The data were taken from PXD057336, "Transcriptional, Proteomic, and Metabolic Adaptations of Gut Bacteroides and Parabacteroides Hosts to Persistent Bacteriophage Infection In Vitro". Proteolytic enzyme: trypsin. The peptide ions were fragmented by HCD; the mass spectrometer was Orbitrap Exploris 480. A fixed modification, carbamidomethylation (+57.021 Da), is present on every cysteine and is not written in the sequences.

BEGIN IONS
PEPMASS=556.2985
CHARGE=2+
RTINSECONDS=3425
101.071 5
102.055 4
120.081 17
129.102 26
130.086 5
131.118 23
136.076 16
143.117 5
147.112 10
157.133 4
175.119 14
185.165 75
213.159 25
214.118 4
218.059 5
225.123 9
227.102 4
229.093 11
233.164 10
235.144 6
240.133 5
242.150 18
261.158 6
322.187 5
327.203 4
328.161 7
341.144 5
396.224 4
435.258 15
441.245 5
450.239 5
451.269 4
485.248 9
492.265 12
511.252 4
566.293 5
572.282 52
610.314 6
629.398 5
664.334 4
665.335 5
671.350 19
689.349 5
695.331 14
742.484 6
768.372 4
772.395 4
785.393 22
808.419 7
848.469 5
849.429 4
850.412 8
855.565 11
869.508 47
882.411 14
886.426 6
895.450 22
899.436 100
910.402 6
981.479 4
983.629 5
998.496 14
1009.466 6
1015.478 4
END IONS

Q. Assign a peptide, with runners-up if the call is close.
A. LVNNVSYFR
Confidence in the match: confident
Runners-up: nothing close

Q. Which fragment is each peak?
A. immonium F = 120.081; immonium Y = 136.076; y1 = 175.119; a2 = 185.165; b2 = 213.159; internal-VN = 214.118; internal-NN = 229.093; y2 = 322.187; b3 = 327.203; internal-VNN = 328.161; b4 = 441.245; y3 = 485.248; y4 = 572.282; b6-17 = 610.314; y5 = 671.350; y6-17 = 768.372; b7-18 = 772.395; y6 = 785.393; y7-17 = 882.411; y7 = 899.436; y8-17 = 981.479; y8 = 998.496
Likely interfering peptide: KQILAALNIK (2+, m/z 556.36): y1 = 147.112; y6 = 629.398; y7 = 742.484; y8 = 855.565; y9 = 983.629